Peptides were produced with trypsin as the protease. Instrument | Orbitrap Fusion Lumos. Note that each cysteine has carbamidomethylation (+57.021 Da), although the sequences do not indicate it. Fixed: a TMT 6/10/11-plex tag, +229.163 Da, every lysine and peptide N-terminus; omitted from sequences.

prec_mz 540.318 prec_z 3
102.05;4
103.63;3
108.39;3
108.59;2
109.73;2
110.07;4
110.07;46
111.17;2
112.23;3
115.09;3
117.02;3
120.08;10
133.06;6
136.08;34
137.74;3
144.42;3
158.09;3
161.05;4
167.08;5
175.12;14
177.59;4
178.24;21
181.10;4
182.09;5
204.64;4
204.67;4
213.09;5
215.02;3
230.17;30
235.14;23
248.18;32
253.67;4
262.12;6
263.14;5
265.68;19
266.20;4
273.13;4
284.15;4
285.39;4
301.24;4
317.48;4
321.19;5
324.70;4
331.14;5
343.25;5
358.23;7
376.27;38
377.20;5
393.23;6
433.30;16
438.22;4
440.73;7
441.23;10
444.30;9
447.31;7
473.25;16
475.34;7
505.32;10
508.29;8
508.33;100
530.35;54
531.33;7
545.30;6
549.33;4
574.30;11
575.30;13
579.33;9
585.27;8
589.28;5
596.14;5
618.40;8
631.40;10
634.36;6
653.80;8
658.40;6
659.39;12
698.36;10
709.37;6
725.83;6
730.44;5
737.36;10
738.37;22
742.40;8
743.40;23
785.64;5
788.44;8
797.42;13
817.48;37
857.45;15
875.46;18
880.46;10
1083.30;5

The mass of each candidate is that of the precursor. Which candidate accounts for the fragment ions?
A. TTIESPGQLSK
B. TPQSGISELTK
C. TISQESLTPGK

Option: C; peptide: TISQESLTPGK. Per candidate, the matched b and y ions number 1 for A, 1 for B and 10 for C.

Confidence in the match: 0.99
Identified fragments: 102.05 (imm E) | 230.17 (cleaved tag) | 265.68 (y3^2) | 376.27 (y1) | 433.30 (y2) | 444.30 (b2) | 530.35 (y3) | 531.33 (b3) | 631.40 (y4) | 659.39 (b4) | 788.44 (b5) | 857.45 (b6-H2O) | 875.46 (b6)